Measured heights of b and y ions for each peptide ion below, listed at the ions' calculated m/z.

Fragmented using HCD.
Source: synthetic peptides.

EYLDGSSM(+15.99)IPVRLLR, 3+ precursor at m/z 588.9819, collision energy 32
(175.119, 10) <y(1)> | (288.203, 1) <y(2)> | (293.113, 20) <b(2)> | (377.258, 5) <y(6)++> | (401.287, 1) <y(3)> | (406.197, 1) <b(3)> |
(433.800, 3) <y(7)++> | (507.318, 2) <y(8)++> | (550.834, 14) <y(9)++> | (594.350, 13) <y(10)++> | (622.861, 81) <y(11)++> | (680.374, 100) <y(12)++> |
(736.916, 49) <y(13)++> | (753.509, 2) <y(6)> | (818.448, 2) <y(14)++>

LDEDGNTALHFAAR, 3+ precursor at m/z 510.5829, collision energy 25
(175.119, 12) <y(1)> | (229.118, 62) <b(2)> | (393.224, 7) <y(7)++> | (464.262, 8) <y(4)> | (529.281, 29) <y(10)++> | (586.794, 48) <y(11)++> |
(601.320, 16) <y(5)> | (651.315, 94) <y(12)++> | (708.829, 100) <y(13)++> | (714.405, 14) <y(6)> | (785.442, 7) <y(7)>

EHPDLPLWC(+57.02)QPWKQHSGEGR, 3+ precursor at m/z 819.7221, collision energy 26
(175.119, 1) <y(1)> | (232.140, 4) <y(2)> | (267.109, 63) <b(2)> | (418.204, 1) <y(4)> | (479.188, 1) <b(4)> | (505.237, 1) <y(5)> |
(591.294, 3) <y(10)++> | (592.273, 6) <b(5)> | (642.295, 3) <y(6)> | (735.339, 3) <y(12)++> | (770.354, 3) <y(7)> | (780.359, 1) <b(12)++> |
(828.378, 3) <y(13)++> | (884.920, 1) <y(14)++> | (898.449, 1) <y(8)> | (933.447, 24) <y(15)++> | (988.489, 1) <b(8)> | (989.989, 12) <y(16)++> |
(1047.502, 4) <y(17)++> | (1096.029, 100) <y(18)++> | (1113.513, 1) <b(18)++> | (1181.581, 4) <y(10)>

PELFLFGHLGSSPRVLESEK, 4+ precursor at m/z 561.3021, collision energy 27
(147.113, 13) <y(1)> | (227.103, 58) <b(2)> | (276.155, 2) <y(2)> | (340.187, 17) <b(3)> | (363.187, 8) <y(3)> | (471.248, 28) <b(8)++> |
(479.272, 1) <y(8)++> | (480.260, 17) <y(13)+++> | (487.255, 6) <b(4)> | (492.230, 2) <y(4)> | (499.267, 12) <y(14)+++> | (513.609, 2) <b(14)+++> |
(522.788, 1) <y(9)++> | (527.790, 11) <b(9)++> | (548.290, 20) <y(15)+++> | (556.300, 2) <b(10)++> | (566.304, 4) <y(10)++> | (585.984, 30) <y(16)+++> |
(594.815, 64) <y(11)++> | (600.339, 10) <b(5)> | (605.314, 1) <y(5)> | (627.340, 7) <b(17)+++> | (635.007, 44) <y(17)+++> | (651.357, 54) <y(12)++> |
(656.351, 5) <b(18)+++> | (672.702, 100) <y(18)+++> | (699.365, 8) <b(19)+++> | (704.383, 2) <y(6)> | (715.716, 42) <y(19)+++> | (719.886, 14) <y(13)++> |
(747.408, 2) <b(6)> | (748.397, 33) <y(14)++> | (804.429, 4) <b(7)> | (821.931, 32) <y(15)++> | (878.473, 18) <y(16)++> | (940.507, 1) <b(17)++> |
(941.488, 3) <b(8)> | (952.007, 5) <y(17)++> | (957.536, 1) <y(8)> | (984.023, 1) <b(18)++> | (1188.622, 2) <y(11)> | (1301.706, 1) <y(12)>

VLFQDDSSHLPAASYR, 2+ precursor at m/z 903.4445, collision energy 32
(175.119, 8) <y(1)> | (213.160, 18) <b(2)> | (338.182, 3) <y(2)> | (360.228, 3) <b(3)> | (425.214, 8) <y(3)> | (457.746, 1) <y(8)++> |
(488.287, 1) <b(4)> | (496.251, 5) <y(4)> | (544.778, 2) <y(10)++> | (567.289, 5) <y(5)> | (602.291, 3) <y(11)++> | (603.314, 1) <b(5)> |
(659.805, 2) <y(12)++> | (664.341, 100) <y(6)> | (718.341, 1) <b(6)> | (723.834, 4) <y(13)++> | (777.425, 22) <y(7)> | (797.368, 18) <y(14)++> |
(853.910, 6) <y(15)++> | (914.484, 15) <y(8)> | (1001.516, 15) <y(9)> | (1029.464, 10) <b(9)> | (1088.548, 13) <y(10)> | (1142.548, 8) <b(10)> |
(1203.575, 12) <y(11)> | (1318.602, 17) <y(12)> | (1446.661, 8) <y(13)> | (1593.729, 7) <y(14)>

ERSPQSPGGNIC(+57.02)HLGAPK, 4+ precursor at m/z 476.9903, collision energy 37
(147.113, 24) <y(1)> | (244.166, 100) <y(2)> | (286.151, 19) <b(2)> | (299.651, 6) <b(5)++> | (311.687, 2) <y(6)++> | (315.203, 10) <y(3)> |
(343.167, 9) <b(6)++> | (372.224, 33) <y(4)> | (373.183, 33) <b(3)> | (391.703, 5) <y(7)++> | (407.545, 17) <y(12)+++> | (448.245, 4) <y(8)++> |
(485.308, 28) <y(5)> | (505.266, 3) <y(9)++> | (533.777, 6) <y(10)++> | (562.278, 25) <b(11)++> | (562.287, 25) <y(11)++> | (598.294, 61) <b(5)> |
(610.814, 29) <y(12)++> | (622.367, 19) <y(6)> | (654.330, 5) <y(13)++> | (685.326, 22) <b(6)> | (767.365, 2) <b(14)++> | (782.398, 34) <y(7)> |
(895.482, 9) <y(8)> | (1009.525, 3) <y(9)> | (1066.546, 4) <y(10)> | (1123.549, 12) <b(11)> | (1123.568, 12) <y(11)>

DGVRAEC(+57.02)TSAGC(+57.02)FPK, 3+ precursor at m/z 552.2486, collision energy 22
(147.113, 3) <y(1)> | (173.056, 3) <b(2)> | (244.166, 14) <y(2)> | (272.124, 4) <b(3)> | (276.136, 1) <y(4)++> | (304.647, 1) <y(5)++> |
(314.656, 4) <b(6)++> | (340.165, 14) <y(6)++> | (383.681, 23) <y(7)++> | (391.234, 3) <y(3)> | (394.671, 32) <b(7)++> | (428.225, 3) <b(4)> |
(434.205, 20) <y(8)++> | (445.195, 29) <b(8)++> | (488.711, 18) <b(9)++> | (499.262, 3) <b(5)> | (514.220, 10) <y(9)++> | (524.230, 7) <b(10)++> |
(551.265, 9) <y(4)> | (608.286, 98) <y(5)> | (628.305, 22) <b(6)> | (679.323, 100) <y(6)> | (692.311, 11) <y(12)++> | (741.845, 5) <y(13)++> |
(766.355, 71) <y(7)> | (770.356, 2) <y(14)++> | (788.336, 22) <b(7)> | (867.403, 21) <y(8)> | (889.383, 17) <b(8)> | (976.415, 6) <b(9)> |
(1027.434, 1) <y(9)>

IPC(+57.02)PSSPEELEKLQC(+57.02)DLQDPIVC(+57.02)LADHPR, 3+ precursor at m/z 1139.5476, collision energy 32
(175.119, 9) <y(1)> | (211.144, 25) <b(2)> | (272.172, 29) <y(2)> | (371.175, 42) <b(3)> | (409.231, 83) <y(3)> | (468.228, 2) <b(4)> |
(524.258, 6) <y(4)> | (555.260, 3) <b(5)> | (589.311, 20) <y(10)++> | (595.295, 13) <y(5)> | (642.292, 9) <b(6)> | (646.824, 4) <y(11)++> |
(708.379, 11) <y(6)> | (740.871, 2) <b(13)++> | (767.396, 3) <y(13)++> | (868.409, 36) <y(7)> | (942.429, 6) <b(16)++> | (967.478, 24) <y(8)> |
(997.430, 11) <b(9)> | (998.971, 2) <b(17)++> | (1063.001, 3) <b(18)++> | (1080.562, 6) <y(9)> | (1089.543, 3) <y(18)++> | (1110.514, 9) <b(10)> |
(1120.514, 11) <b(19)++> | (1177.615, 100) <y(10)> | (1210.607, 2) <y(20)++> | (1225.583, 2) <b(21)++> | (1292.642, 26) <y(11)> | (1367.651, 4) <b(12)> |
(1388.176, 6) <y(23)++> | (1420.700, 9) <y(12)> | (1431.692, 2) <y(24)++> | (1475.208, 3) <y(25)++> | (1480.735, 4) <b(13)> | (1504.706, 2) <b(26)++> |
(1523.734, 9) <y(26)++> | (1533.784, 7) <y(13)> | (1603.749, 3) <y(27)++> | (1648.811, 3) <y(14)> | (1808.842, 4) <y(15)> | (1936.900, 2) <y(16)>